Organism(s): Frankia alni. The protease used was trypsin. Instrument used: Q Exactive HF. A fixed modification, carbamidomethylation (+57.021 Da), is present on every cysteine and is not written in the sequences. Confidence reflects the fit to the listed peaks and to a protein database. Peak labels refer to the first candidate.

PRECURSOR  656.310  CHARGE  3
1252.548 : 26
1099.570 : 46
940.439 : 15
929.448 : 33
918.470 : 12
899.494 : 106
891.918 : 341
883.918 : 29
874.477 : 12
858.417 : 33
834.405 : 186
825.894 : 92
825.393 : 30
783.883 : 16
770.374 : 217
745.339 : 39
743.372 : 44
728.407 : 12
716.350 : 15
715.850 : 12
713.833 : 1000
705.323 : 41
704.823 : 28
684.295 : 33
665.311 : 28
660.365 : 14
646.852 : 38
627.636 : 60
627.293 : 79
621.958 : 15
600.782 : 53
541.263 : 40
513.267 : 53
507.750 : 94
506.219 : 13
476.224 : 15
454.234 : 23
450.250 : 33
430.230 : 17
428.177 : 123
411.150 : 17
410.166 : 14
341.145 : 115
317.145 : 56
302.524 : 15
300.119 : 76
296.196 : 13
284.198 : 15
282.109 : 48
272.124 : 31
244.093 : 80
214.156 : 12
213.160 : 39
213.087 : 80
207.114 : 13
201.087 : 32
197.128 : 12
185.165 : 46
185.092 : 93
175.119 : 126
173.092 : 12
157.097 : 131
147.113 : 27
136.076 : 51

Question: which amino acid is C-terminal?
R, arginine.

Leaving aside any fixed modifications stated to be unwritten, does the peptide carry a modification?
No, nothing to report.

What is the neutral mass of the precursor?
1965.908 Da, where the mass equals 3 times (m/z − 1.00728).

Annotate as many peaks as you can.
175.12 (y1 +R) | 743.37 (y5) | 507.75 (y7(2+) +RD) | 600.78 (y9(2+) +AD) | 665.31 (y10(2+) +E) | 713.83 (y11(2+) +P) | 770.37 (y12(2+) +I) | 834.41 (y13(2+) +Q) | 891.92 (y14(2+) +D) | 940.44 (y15(2+) +P) | 185.09 (b2 +SP) | 300.12 (b3 +D) | 428.18 (b4 +Q) | 541.26 (b5 +I) | 704.82 (y11-H2O(2+)) | 705.32 (y11-NH3(2+)) | 825.39 (y13-H2O(2+)) | 825.89 (y13-NH3(2+)) | 282.11 (b3-H2O) | 410.17 (b4-H2O) | 411.15 (b4-NH3) | 157.10 (a2) | 272.12 (a3) | 513.27 (a5) | 173.09 (internal EA-CO) | 201.09 (internal EA) | 213.09 (internal PD) | 244.09 (internal DQ) | 341.15 (internal PDQ) | 684.30 (internal PEADRD) | 136.08 (imm(Y))

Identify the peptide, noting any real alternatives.
SPDQIPEADRDYYLER
Estimated probability: 99%

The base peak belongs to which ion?
Identity of m/z 713.833: y11(2+) - the last 11 residues (PEADRDYYLER), charge 2+.